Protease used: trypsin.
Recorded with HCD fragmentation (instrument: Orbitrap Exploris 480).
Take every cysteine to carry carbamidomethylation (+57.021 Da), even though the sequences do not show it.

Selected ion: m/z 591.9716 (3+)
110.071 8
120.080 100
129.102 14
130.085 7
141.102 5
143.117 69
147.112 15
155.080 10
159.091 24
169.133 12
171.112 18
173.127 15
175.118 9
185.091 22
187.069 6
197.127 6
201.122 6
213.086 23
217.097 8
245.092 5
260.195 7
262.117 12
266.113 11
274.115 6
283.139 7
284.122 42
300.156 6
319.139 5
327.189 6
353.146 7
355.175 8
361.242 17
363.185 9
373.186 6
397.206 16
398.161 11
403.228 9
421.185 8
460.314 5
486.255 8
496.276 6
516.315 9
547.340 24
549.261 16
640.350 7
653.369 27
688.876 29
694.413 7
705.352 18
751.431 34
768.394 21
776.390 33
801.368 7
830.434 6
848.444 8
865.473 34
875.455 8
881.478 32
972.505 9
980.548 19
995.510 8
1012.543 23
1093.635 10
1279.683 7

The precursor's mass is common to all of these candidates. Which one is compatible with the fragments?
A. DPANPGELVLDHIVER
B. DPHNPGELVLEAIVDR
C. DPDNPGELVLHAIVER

Answer: A

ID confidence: very strong, 99%
Ion assignments: {"y1": 175.12, "y3": 403.23, "y4": 516.32, "y5": 653.37, "y5++": 327.19, "y6": 768.39, "y7": 881.48, "y8": 980.55, "y9": 1093.64, "y11": 1279.68, "y11++": 640.35, "y12++": 688.88, "b2": 213.09, "b3": 284.12, "b4": 398.16, "b3-H2O": 266.11, "a2": 185.09, "internal-PAN": 283.14, "internal-GEL": 300.16, "internal-PGEL": 397.21, "internal-PGELV": 496.28, "imm. H": 110.07}
Likely also present: GIFNGFSVTLK, charge 2, m/z 591.83; its peaks: y1 147.11, b2 171.11, y2 260.20, y3 361.24, y4 460.31, y5 547.34, y6 694.41, y7 751.43, y8 865.47, y9 1012.54